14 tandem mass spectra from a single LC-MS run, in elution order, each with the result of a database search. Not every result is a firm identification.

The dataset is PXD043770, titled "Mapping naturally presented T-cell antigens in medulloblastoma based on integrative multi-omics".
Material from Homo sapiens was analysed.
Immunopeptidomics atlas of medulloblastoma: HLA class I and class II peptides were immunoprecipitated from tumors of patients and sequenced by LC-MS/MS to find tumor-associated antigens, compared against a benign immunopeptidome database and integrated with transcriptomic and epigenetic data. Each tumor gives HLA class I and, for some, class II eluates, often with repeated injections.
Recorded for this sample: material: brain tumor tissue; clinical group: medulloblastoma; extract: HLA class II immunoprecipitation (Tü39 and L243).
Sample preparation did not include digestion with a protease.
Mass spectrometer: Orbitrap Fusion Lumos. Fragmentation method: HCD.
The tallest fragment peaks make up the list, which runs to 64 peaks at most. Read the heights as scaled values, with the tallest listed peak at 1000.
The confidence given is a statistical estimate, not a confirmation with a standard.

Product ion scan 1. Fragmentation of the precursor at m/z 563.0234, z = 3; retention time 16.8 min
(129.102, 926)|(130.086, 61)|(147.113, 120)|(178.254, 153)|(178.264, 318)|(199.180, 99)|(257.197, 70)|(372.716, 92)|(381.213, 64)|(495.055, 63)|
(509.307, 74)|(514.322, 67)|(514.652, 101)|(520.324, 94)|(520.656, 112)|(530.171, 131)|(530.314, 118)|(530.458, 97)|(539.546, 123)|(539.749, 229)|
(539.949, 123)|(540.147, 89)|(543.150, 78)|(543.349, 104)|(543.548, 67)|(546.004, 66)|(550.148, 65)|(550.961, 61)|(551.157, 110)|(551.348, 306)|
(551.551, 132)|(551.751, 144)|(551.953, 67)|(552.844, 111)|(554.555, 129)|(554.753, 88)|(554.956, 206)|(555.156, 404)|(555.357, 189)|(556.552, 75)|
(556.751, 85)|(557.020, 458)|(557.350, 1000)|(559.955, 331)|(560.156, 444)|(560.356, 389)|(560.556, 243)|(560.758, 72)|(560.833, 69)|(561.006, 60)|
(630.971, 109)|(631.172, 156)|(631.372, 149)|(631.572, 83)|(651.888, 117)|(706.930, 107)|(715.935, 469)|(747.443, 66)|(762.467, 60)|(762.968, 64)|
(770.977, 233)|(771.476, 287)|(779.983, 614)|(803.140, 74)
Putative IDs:
#1 KKKKRFSFKKSFK | 0.95
Assignments: {"b2++": 129.102, "y1-NH3+": 130.086, "y1+": 147.113, "b2+": 257.197, "y3+": 381.213, "y4+": 509.307, "y12+++": 520.324, "y12+++ isotope": 520.656, "parent-H2O+++": 557.020, "parent-NH3+++": 557.350, "y10++": 651.888, "y11-H2O++": 706.930, "y11++": 715.935, "b12-NH3++": 762.467, "b12-NH3++ isotope": 762.968, "b12++": 770.977, "y12-NH3++": 771.476, "y12++": 779.983}

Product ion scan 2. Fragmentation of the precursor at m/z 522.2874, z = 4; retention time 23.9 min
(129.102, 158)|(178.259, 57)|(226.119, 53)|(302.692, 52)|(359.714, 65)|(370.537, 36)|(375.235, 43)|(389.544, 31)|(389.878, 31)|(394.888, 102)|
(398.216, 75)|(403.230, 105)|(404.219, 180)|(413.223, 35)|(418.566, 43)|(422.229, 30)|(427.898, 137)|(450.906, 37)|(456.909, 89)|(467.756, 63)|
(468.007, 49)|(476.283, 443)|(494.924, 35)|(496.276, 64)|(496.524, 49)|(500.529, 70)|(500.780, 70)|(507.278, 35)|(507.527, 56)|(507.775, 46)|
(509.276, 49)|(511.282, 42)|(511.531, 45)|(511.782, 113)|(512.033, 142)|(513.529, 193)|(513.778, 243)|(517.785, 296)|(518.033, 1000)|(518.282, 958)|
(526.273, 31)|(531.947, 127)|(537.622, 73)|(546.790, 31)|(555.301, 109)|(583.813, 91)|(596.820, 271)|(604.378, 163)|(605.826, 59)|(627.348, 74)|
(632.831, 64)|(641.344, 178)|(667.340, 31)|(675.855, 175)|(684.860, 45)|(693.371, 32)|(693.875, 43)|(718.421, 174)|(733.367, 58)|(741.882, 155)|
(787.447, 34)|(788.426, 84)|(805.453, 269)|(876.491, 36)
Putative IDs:
#1 YRRRLSYNTASNKTRLS | 0.90
Assignments: {"y5++": 302.692, "y6++": 359.714, "b8+++": 370.537, "y3+": 375.235, "y7++": 403.230, "b9+++": 404.219, "b10+++": 427.898, "b11+++": 456.909, "y4+": 476.283, "b12+++": 494.924, "parent-H2O++++": 517.785, "parent-NH3++++": 518.033, "parent-NH3++++ isotope": 518.282, "b13+++": 537.622, "b8-NH3++": 546.790, "b8++": 555.301, "b9-H2O++": 596.820, "y5+": 604.378, "b9++": 605.826, "b10-NH3++": 632.831, "b10++": 641.344, "b11-H2O++": 675.855, "b11++": 684.860, "y6+": 718.421, "b12-NH3++": 733.367, "b12++": 741.882, "y7-H2O+": 787.447, "y7-NH3+": 788.426, "y7+": 805.453, "y8+": 876.491}

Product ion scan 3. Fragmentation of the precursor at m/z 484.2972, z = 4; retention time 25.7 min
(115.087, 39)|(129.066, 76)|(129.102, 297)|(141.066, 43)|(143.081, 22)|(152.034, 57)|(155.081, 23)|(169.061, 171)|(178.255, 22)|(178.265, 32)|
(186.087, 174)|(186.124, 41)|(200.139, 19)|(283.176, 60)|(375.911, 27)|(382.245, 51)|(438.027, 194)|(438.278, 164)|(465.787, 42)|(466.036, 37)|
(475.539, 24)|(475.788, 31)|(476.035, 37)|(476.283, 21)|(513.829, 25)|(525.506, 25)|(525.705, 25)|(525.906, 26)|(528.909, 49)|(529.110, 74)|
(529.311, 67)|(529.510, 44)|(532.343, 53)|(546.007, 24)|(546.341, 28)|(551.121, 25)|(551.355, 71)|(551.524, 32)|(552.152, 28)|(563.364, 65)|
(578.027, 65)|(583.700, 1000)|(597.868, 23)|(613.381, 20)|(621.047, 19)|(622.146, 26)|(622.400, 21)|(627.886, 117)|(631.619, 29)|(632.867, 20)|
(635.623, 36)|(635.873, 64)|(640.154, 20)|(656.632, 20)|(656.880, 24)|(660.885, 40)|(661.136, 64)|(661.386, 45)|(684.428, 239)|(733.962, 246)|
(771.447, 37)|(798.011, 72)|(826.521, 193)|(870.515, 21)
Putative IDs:
#1 GQPGKVIEVKAKRRTGPL | 0.90
Assignments: {"int(PG)": 155.081, "b2-NH3+": 169.061, "b2+": 186.087, "int(GK)": 186.124, "int(KA)": 200.139, "int(PGK)": 283.176, "y10+++": 375.911, "int(PGKV)": 382.245, "y16++++": 438.027, "y16++++ isotope": 438.278, "y9++": 513.829, "y14+++": 532.343, "y15+++": 551.355, "y10++": 563.364, "y16+++": 583.700, "y11++": 627.886, "y12++": 684.428, "y13++": 733.962, "y14++": 798.011, "y15++": 826.521}

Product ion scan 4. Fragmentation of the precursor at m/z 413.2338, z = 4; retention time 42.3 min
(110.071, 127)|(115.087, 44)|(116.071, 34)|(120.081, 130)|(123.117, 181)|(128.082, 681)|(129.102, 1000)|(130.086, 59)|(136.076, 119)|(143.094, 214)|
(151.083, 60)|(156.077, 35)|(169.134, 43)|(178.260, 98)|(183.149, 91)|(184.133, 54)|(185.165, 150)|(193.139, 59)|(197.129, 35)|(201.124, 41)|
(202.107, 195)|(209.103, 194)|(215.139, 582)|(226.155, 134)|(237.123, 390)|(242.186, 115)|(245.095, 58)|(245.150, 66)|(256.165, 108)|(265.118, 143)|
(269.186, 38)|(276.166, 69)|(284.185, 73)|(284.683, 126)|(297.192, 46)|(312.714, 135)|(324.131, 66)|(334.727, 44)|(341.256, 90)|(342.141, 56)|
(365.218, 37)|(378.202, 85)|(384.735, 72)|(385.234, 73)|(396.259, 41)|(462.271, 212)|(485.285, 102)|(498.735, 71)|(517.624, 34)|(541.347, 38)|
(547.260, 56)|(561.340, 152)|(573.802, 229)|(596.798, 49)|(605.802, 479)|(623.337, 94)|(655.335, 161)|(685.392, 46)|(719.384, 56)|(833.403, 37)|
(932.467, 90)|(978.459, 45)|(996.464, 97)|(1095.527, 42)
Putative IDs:
#1 VIKVPMM[Oxidation]NSKKYPV | 0.50
#2 VIKVPM[Oxidation]MNSKKYPV | 0.40
The site of the modification is ambiguous.
Assignments for the first candidate: {"imm. Y": 136.076, "a2+": 185.165, "y2-H2O+": 197.129, "y2+": 215.139, "b3+": 341.256, "y3+": 378.202, "y13+++": 517.624, "y10-CH4SO++": 573.802, "y10-H2O++": 596.798, "y10++": 605.802, "y11-CH4SO++": 623.337, "y11++": 655.335, "y12++": 719.384, "y9-H2O+": 1095.527}

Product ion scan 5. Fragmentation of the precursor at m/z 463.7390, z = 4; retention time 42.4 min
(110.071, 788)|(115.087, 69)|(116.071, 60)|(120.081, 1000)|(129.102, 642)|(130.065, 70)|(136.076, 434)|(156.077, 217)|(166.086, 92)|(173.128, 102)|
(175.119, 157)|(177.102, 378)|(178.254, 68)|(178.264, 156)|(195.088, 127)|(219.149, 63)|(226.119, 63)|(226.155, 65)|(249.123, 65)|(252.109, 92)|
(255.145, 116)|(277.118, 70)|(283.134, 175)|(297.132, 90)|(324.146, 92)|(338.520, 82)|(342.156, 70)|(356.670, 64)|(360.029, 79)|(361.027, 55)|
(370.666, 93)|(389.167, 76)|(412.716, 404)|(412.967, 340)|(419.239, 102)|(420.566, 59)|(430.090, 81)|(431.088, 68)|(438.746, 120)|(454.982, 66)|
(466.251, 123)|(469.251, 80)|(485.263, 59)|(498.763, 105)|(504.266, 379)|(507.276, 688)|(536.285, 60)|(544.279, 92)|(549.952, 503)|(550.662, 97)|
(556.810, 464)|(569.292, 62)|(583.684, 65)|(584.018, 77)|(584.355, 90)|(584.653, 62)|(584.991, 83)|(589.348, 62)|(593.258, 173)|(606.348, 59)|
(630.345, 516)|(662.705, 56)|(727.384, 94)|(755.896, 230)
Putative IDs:
#1 GFHGGHFVHMRGLPFR | 0.99
Assignments: {"imm. H": 110.071, "imm. F": 120.081, "y1+": 175.119, "a2+": 177.102, "int(HG)": 195.088, "int(HGG)": 252.109, "b6++": 297.132, "b3-H2O+": 324.146, "y8+++": 338.520, "b3+": 342.156, "b7++": 370.666, "int(HGGH)": 389.167, "y14++++": 412.716, "y14++++ isotope": 412.967, "y3+": 419.239, "y10+++": 420.566, "y7++": 438.746, "y11+++": 466.251, "y12+++": 485.263, "y8-NH3++": 498.763, "y13+++": 504.266, "y8++": 507.276, "y14+++": 549.952, "y9++": 556.810, "y5+": 589.348, "b6+": 593.258, "y10++": 630.345, "y12++": 727.384, "y13++": 755.896}

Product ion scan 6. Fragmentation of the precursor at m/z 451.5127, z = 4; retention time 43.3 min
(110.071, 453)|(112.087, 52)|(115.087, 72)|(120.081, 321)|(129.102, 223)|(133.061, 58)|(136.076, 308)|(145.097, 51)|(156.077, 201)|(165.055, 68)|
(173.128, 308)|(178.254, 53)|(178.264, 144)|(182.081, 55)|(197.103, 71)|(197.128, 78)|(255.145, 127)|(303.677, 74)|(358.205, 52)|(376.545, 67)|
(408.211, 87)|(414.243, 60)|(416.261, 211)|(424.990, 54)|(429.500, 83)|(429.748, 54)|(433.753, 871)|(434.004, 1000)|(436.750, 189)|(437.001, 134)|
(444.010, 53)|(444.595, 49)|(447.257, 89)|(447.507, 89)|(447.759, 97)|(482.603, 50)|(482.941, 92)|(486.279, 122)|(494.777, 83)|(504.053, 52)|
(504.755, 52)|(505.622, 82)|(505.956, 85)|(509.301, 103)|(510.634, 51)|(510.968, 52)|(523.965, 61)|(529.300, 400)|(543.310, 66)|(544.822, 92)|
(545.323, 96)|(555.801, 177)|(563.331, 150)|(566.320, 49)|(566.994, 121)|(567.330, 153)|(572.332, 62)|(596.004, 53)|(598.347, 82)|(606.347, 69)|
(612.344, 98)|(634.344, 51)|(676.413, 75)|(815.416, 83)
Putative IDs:
#1 SLRMARANARLFGIRA | 0.90
Assignments: {"imm. R-NH3": 112.087, "imm. F": 120.081, "a2+": 173.128, "b6++": 358.205, "b10+++": 376.545, "b11+++": 414.243, "y4+": 416.261, "parent-NH3++++": 447.257, "parent-NH3++++ isotope": 447.507, "parent-NH3++++ 2nd isotope": 447.759, "y13+++": 482.941, "y9++": 509.301, "y10++": 544.822, "y10++ isotope": 545.323, "b10-NH3++": 555.801, "y5+": 563.331, "b11-NH3++": 612.344, "y6+": 676.413}

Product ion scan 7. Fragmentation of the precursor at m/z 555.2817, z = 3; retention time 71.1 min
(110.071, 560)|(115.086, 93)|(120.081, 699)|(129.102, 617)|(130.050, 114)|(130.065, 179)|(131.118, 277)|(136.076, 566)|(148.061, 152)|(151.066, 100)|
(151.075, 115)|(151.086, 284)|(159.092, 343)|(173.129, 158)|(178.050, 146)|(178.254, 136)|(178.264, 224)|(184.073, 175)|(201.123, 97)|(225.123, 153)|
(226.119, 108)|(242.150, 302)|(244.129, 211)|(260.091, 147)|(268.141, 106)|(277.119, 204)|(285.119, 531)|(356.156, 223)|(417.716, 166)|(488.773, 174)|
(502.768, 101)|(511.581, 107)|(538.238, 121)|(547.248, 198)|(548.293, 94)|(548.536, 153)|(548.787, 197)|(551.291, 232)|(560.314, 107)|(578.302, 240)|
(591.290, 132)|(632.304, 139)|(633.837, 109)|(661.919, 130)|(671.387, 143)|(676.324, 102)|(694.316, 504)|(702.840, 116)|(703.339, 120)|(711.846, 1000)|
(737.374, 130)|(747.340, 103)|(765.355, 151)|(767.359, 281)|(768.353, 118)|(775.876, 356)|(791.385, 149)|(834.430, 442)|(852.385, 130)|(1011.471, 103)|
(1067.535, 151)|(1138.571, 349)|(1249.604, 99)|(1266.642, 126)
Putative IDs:
#1 LQAVRMFADYLAHE | 0.99
Assignments: {"imm. H": 110.071, "imm. F": 120.081, "y1-H2O+": 130.050, "imm. Y": 136.076, "y1+": 148.061, "b2-NH3+": 225.123, "y4-H2O++": 226.119, "b2+": 242.150, "y2+": 285.119, "y3+": 356.156, "y5+": 632.304, "y11++": 676.324, "y12-H2O++": 702.840, "y12-NH3++": 703.339, "y12++": 711.846, "y13-NH3++": 767.359, "y13++": 775.876}

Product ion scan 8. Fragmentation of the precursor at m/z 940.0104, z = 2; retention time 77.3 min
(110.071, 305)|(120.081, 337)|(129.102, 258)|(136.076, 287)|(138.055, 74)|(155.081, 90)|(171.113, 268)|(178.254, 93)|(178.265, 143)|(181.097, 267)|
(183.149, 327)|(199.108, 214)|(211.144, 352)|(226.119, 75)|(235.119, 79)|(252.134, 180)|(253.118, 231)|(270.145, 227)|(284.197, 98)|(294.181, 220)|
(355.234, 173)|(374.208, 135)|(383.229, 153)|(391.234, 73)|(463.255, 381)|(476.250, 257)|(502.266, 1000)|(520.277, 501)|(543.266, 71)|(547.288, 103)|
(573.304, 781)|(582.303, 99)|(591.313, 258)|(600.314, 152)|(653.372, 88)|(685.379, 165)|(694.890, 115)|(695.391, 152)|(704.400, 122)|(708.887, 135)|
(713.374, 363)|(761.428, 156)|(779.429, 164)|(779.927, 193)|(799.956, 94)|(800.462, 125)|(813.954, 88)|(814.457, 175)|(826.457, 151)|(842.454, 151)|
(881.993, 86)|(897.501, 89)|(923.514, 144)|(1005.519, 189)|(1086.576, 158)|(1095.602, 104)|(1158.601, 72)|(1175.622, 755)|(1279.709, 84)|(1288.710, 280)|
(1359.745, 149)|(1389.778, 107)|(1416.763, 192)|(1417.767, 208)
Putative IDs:
#1 [Gln->pyro-Glu]-QPLPTAIGLYKNHPLYA | 0.99
Assignments: {"imm. H": 110.071, "imm. Y": 136.076, "int(IG)": 171.113, "a2+": 181.097, "int(PL-CO)": 183.149, "int(PT)": 199.108, "int(PL)": 211.144, "int(HP)": 235.119, "int(PTA-H2O)": 252.134, "y2+": 253.118, "int(PTA)": 270.145, "int(IGL)": 284.197, "a3+": 294.181, "int(AIGL)": 355.234, "int(PLY)": 374.208, "int(LPTA)": 383.229, "y4+": 463.255, "b5-H2O+": 502.266, "b5+": 520.277, "int(YKNH)": 543.266, "b6-H2O+": 573.304, "b6+": 591.313, "y5+": 600.314, "b7+": 704.400, "b13++": 708.887, "b8+": 761.428, "y14++": 779.429, "y14++ isotope": 779.927, "b15++": 813.954, "y7+": 842.454, "y8+": 1005.519, "y10-NH3+": 1158.601, "y10+": 1175.622, "b12+": 1279.709, "y11+": 1288.710, "y12+": 1359.745, "b13+": 1416.763, "b13+ isotope": 1417.767}

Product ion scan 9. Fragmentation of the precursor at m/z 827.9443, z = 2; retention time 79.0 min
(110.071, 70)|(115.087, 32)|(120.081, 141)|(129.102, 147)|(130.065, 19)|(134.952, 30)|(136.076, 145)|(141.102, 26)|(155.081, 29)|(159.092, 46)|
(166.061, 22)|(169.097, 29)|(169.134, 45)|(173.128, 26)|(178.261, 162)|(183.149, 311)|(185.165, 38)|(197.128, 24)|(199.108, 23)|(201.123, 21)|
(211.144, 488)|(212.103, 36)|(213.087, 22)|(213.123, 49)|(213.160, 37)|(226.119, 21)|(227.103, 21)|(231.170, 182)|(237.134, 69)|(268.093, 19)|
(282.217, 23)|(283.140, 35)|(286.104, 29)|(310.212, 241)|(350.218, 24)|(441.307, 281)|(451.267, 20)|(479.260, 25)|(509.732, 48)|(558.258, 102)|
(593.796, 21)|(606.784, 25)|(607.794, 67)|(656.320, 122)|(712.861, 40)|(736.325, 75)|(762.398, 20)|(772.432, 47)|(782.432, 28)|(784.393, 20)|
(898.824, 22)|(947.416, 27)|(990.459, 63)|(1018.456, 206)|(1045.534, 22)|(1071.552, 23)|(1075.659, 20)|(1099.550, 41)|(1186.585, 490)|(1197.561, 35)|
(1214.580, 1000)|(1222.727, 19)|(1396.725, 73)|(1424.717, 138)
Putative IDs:
#1 DSTEFRPNAPVPLVI | 0.99
Assignments: {"imm. F": 120.081, "int(AP-CO)": 141.102, "int(AP)": 169.097, "int(PV-CO)": 169.134, "int(PL-CO)": 183.149, "int(PV)": 197.128, "int(PL)": 211.144, "int(PN)": 212.103, "y2-H2O+": 213.160, "y2+": 231.170, "int(PNA)": 283.140, "b3-H2O+": 286.104, "int(VPL)": 310.212, "y4+": 441.307, "int(PNAPV)": 479.260, "b9++": 509.732, "b10++": 558.258, "b11++": 607.794, "b12++": 656.320, "b13++": 712.861, "b6+": 736.325, "b14++": 762.398, "b8+": 947.416, "a9+": 990.459, "b9+": 1018.456, "y10+": 1075.659, "a11+": 1186.585, "b11-NH3+": 1197.561, "b11+": 1214.580, "y11+": 1222.727, "a13+": 1396.725, "b13+": 1424.717}

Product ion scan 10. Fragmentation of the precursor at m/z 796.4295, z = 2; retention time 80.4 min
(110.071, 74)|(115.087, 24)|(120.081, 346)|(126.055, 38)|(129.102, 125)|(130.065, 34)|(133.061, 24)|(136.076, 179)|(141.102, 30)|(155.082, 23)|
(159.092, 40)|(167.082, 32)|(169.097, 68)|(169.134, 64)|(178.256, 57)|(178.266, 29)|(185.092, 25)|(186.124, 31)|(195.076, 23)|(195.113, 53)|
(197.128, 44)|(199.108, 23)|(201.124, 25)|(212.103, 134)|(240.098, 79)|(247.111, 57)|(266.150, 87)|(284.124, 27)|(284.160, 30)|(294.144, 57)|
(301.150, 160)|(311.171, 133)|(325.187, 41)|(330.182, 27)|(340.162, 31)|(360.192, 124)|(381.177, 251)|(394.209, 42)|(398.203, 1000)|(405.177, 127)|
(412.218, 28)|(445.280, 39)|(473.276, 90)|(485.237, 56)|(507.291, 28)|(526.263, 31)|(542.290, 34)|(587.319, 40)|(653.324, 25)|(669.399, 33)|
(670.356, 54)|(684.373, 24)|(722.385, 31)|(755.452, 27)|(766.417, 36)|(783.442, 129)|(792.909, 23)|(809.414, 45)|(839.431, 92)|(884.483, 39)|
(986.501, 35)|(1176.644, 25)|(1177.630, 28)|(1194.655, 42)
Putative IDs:
#1 NPVPVYIPNLSPPAN | 0.99
Assignments: {"y1+": 133.061, "imm. Y": 136.076, "int(PA-CO)": 141.102, "int(SP-H2O)": 167.082, "int(PA)": 169.097, "int(PV-CO)": 169.134, "int(SP)": 185.092, "b2-NH3+": 195.076, "int(PP)": 195.113, "int(PV)": 197.128, "int(LS)": 201.124, "b2+": 212.103, "int(PPA)": 266.150, "y3-NH3+": 284.124, "b3-NH3+": 294.144, "y3+": 301.150, "b3+": 311.171, "int(IPN)": 325.187, "int(PVY)": 360.192, "y4-NH3+": 381.177, "y4+": 398.203, "int(PNLS)": 412.218, "int(PVYI)": 473.276, "y5+": 485.237, "b5+": 507.291, "b6-NH3+": 653.324, "int(PVPVYI)": 669.399, "b6+": 670.356, "int(PVYIPN)": 684.373, "b7-NH3+": 766.417, "b7+": 783.442, "y8+": 809.414, "b11-H2O+": 1176.644, "b11-NH3+": 1177.630, "b11+": 1194.655}

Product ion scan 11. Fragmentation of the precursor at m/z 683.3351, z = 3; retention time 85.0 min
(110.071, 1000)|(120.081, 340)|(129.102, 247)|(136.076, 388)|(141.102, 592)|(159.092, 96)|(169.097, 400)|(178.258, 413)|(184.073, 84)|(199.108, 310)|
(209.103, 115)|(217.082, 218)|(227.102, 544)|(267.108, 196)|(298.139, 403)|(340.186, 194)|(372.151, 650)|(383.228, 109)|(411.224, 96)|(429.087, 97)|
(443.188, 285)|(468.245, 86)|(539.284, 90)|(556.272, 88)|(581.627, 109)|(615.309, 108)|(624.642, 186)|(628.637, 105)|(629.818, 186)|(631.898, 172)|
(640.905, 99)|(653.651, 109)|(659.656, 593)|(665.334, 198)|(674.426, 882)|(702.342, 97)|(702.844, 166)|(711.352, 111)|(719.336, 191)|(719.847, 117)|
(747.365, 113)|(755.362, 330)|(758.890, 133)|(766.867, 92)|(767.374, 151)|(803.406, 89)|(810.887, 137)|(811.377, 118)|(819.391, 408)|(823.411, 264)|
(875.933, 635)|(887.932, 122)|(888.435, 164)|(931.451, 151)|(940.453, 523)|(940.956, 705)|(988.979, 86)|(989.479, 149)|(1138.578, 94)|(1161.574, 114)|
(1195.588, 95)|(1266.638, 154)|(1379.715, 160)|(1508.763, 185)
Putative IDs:
#1 APELQAVRMFADYLAHES | 0.99
Assignments: {"imm. H": 110.071, "imm. F": 120.081, "imm. Y": 136.076, "a2+": 141.102, "b2+": 169.097, "int(PE-CO)": 199.108, "int(AH)": 209.103, "y2-H2O+": 217.082, "int(PE)": 227.102, "int(HE)": 267.108, "b3+": 298.139, "int(PEL)": 340.186, "y3+": 372.151, "a4+": 383.228, "b4+": 411.224, "y4+": 443.188, "int(PELQ)": 468.245, "b5+": 539.284, "y5+": 556.272, "y17+++": 659.656, "b12++": 665.334, "y6+": 719.336, "y12++": 719.847, "y13++": 755.362, "b14++": 803.406, "y14++": 819.391, "y15++": 875.933, "y16-H2O++": 931.451, "y16++": 940.453, "y16++ isotope": 940.956, "y17++": 988.979, "y17++ isotope": 989.479}

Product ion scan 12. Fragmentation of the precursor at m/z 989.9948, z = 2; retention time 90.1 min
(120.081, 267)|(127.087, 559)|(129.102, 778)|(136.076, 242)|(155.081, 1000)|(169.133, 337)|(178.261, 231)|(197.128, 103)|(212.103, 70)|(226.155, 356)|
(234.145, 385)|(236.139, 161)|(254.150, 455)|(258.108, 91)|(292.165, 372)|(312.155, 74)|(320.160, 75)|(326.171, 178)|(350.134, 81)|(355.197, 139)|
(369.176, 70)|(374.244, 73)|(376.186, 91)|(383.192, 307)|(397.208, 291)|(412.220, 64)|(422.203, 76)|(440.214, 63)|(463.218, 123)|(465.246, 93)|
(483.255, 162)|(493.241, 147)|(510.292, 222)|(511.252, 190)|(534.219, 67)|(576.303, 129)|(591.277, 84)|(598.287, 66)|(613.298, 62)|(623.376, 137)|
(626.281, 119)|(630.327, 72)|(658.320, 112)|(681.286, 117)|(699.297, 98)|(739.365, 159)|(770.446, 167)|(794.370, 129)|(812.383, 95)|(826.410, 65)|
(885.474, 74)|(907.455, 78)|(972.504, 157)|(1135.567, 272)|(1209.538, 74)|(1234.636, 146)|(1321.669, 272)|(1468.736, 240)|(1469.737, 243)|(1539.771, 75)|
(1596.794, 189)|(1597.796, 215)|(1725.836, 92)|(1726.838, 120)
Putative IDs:
#1 GPVEGAFSVYSDFLLYKS | 0.99
Assignments: {"imm. F": 120.081, "a2+": 127.087, "imm. Y": 136.076, "b2+": 155.081, "int(PV-CO)": 169.133, "int(PV)": 197.128, "a3+": 226.155, "y2+": 234.145, "b3-H2O+": 236.139, "b3+": 254.150, "int(EGA)": 258.108, "int(YK)": 292.165, "int(PVE)": 326.171, "int(SDF)": 350.134, "a4+": 355.197, "int(FLL)": 374.244, "int(DFL)": 376.186, "b4+": 383.192, "y3+": 397.208, "a5+": 412.220, "b5-H2O+": 422.203, "b5+": 440.214, "int(SDFL)": 463.218, "a6+": 483.255, "b6-H2O+": 493.241, "y4+": 510.292, "b6+": 511.252, "y5+": 623.376, "a7+": 630.327, "b7+": 658.320, "y6+": 770.446, "b9-H2O+": 826.410, "y7+": 885.474, "y8+": 972.504, "y9+": 1135.567, "b12+": 1209.538, "y10+": 1234.636, "y11+": 1321.669, "y12+": 1468.736, "y12+ isotope": 1469.737, "y13+": 1539.771, "y14+": 1596.794, "y14+ isotope": 1597.796, "y15+": 1725.836, "y15+ isotope": 1726.838}

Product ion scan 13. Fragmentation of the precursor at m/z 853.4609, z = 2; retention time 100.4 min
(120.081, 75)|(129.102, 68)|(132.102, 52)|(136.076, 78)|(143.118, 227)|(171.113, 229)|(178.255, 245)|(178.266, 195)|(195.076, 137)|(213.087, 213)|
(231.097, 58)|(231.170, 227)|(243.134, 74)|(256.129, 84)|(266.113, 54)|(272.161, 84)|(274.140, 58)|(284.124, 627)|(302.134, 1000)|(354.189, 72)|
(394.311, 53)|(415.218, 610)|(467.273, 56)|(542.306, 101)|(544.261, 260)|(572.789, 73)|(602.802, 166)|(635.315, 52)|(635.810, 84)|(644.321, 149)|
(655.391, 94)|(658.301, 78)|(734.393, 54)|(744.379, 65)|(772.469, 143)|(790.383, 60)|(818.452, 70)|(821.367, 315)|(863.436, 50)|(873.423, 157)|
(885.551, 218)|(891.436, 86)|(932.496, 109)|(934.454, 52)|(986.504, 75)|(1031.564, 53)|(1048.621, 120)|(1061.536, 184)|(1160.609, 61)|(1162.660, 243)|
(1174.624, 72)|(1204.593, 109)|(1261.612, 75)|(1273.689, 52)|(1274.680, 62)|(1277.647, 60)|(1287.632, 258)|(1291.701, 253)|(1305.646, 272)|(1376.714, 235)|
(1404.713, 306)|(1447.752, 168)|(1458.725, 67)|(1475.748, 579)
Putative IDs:
#1 [Acetyl]-TSALENYINRTVAVI | 0.99
Assignments: {"y1+": 132.102, "imm. Y": 136.076, "int(VA-CO)": 143.118, "int(VA)": 171.113, "b2-H2O+": 213.087, "b2+": 231.097, "y2+": 231.170, "int(LE)": 243.134, "int(SAL)": 272.161, "a3+": 274.140, "b3-H2O+": 284.124, "b3+": 302.134, "b4+": 415.218, "b5+": 544.261, "b10++": 602.802, "b11-H2O++": 644.321, "b6+": 658.301, "y7+": 772.469, "b7+": 821.367, "y8+": 885.551, "b8+": 934.454, "y9+": 1048.621, "y10+": 1162.660, "b10+": 1204.593, "y11-H2O+": 1273.689, "y11-NH3+": 1274.680, "a11+": 1277.647, "b11-H2O+": 1287.632, "y11+": 1291.701, "b11+": 1305.646, "a12+": 1376.714, "b12+": 1404.713, "a13+": 1447.752, "b13-NH3+": 1458.725, "b13+": 1475.748}

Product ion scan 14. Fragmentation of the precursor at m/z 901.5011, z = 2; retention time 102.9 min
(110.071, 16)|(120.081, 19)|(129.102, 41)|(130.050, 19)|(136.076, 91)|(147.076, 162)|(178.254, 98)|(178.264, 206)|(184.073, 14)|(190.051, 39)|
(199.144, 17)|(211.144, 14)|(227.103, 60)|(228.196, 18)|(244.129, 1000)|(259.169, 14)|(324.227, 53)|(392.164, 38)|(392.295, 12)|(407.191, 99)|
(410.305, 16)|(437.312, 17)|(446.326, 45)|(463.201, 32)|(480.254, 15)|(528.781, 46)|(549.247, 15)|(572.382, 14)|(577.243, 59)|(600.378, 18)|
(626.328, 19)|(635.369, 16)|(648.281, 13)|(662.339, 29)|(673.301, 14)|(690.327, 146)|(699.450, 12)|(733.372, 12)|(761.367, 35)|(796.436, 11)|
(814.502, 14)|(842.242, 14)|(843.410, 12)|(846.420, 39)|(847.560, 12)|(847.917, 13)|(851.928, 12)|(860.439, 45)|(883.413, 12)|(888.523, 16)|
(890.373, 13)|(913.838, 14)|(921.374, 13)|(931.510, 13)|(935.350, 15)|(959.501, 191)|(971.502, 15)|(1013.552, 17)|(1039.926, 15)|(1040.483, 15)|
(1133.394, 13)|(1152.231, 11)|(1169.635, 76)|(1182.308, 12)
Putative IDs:
#1 VVAPFM[Oxidation]ANIPLLLYPQ | 0.90
Assignments: {"imm. F": 120.081, "y1-NH3+": 130.050, "imm. Y": 136.076, "y1+": 147.076, "b2+": 199.144, "int(IP)": 211.144, "y2-NH3+": 227.103, "y2+": 244.129, "int(IPL)": 324.227, "int(PFM[Oxidation])": 392.164, "y3+": 407.191, "int(IPLL)": 437.312, "int(APFM[Oxidation])": 463.201, "int(PFM[Oxidation]AN)": 577.243, "int(PLLLY)": 600.378, "int(PFM[Oxidation]ANI)": 690.327, "b8+": 846.420, "a9+": 931.510, "b9+": 959.501, "b11+": 1169.635}